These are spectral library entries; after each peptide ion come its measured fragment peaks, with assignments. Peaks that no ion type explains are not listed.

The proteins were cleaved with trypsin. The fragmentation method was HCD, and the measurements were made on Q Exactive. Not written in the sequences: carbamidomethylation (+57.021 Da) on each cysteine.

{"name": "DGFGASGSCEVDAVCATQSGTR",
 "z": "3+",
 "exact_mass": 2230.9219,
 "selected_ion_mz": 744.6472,
 "mz": [102.055, 120.081, 133.043, 175.119, 333.189, 420.223, 440.701, 448.178, 548.281, 649.327, 720.365, 862.381, 880.394, 968.344, 979.463, 1050.507, 1165.526, 1182.434, 1235.463, 1253.462],
 "abundance": [0.09, 0.30, 0.12, 0.10, 0.07, 0.23, 0.05, 0.09, 0.16, 0.42, 0.46, 0.10, 1.00, 0.11, 0.21, 0.08, 0.18, 0.09, 0.07, 0.10],
 "assignment": ["immonium E", "immonium F", "immonium C(cam)", "y1", "y3", "y4", "y8^2", "b5", "y5", "y6", "y7", "y8-18", "y8", "b10", "y9", "y10", "y11", "b12", "b13-18", "b13"]}
Match confidence: 99%